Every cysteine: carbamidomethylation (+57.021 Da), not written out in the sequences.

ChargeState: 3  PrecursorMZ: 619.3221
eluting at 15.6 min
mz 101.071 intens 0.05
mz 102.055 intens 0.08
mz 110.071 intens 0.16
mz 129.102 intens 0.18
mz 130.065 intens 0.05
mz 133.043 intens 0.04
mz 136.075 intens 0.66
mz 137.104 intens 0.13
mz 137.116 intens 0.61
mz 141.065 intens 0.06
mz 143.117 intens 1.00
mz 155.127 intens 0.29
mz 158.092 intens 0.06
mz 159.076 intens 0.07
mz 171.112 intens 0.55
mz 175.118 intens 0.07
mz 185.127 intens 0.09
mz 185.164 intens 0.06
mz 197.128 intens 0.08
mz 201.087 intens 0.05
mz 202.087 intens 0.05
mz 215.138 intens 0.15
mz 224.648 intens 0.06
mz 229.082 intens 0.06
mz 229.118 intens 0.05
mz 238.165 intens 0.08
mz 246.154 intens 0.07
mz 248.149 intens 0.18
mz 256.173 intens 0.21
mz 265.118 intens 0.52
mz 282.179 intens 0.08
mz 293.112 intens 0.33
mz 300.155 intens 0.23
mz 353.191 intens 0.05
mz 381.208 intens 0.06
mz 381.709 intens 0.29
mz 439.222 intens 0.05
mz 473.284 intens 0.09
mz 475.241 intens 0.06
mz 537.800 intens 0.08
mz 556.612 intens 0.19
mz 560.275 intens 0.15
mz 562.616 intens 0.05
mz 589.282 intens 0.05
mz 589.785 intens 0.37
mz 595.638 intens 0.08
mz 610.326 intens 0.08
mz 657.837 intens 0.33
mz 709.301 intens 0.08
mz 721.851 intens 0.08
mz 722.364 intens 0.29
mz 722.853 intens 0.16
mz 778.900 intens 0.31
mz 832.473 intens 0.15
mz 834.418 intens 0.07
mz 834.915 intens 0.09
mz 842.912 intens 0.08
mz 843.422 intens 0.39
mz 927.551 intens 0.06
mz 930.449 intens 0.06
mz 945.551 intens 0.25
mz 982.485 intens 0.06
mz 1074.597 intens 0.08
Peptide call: AVELEK(+8.01)TEADNAER(+10.01)PR(+10.01)
Confidence: almost certain
Molecular formula: C57[13C]18H126N14[15N]10O29 | Share of listed intensity explained: 43% | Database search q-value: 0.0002 | Protein match: Homeobox protein Nkx-2.5 (NKX2-5, P52952) | Residues: 119-134
Assigned peaks:
102.055 imm. E
143.117 a2
171.112 b2
185.127 y1
201.087 int EA
224.648 y3 2+
229.118 int VE
238.165 int K(+8.01)T
282.179 y2
300.155 b3
381.709 y6 2+
439.222 y7 2+
562.616 y14 3+
589.785 y10 2+
595.638 y15 3+
657.837 y11 2+
722.364 y12 2+
778.900 y13 2+
834.418 y14-H2O 2+
834.915 y14-NH3 2+
843.422 y14 2+

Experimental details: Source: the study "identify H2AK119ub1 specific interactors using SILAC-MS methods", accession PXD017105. The analysed material came from Homo sapiens. Sample conditions: strain: HEK293T; material: nuclear extract pull-down; extract: mononucleosome pull-down, in-gel digest; bait: H2AK119ub1 mononucleosome and unmodified H2A mononucleosome mixed. Enzymatic digestion was performed using trypsin. The fragmentation method was HCD, and the measurements were made on Q Exactive.